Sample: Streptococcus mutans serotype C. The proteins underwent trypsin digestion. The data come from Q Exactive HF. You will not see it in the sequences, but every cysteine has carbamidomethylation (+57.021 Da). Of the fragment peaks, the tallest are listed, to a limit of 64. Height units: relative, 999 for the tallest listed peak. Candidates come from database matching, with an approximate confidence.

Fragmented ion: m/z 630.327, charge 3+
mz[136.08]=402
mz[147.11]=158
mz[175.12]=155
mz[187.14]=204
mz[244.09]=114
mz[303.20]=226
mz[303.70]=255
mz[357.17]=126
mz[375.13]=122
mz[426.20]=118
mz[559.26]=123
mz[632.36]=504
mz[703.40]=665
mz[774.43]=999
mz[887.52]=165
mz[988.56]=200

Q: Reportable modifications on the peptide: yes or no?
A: No reportable modification.

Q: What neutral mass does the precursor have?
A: Subtract 1.00728 from the m/z and multiply the result by 3: 1887.959 Da.

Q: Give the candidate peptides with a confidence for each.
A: {"AGMDALQDVTIAASELGVK": 0.99}

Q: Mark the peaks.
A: 774.43 y8, 703.40 y7, 632.36 y6, 303.20 y3, 988.56 y10, 887.52 y9, 147.11 y1, 559.26 b6, 375.13 b4, 244.09 int QD

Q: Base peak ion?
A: m/z 774.43 represents y8, namely the last 8 residues (AASELGVK), charge 1+.

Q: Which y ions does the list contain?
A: y1, y3, y6, y7, y8, y9 and y10.

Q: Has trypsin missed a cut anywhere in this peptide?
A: It has none.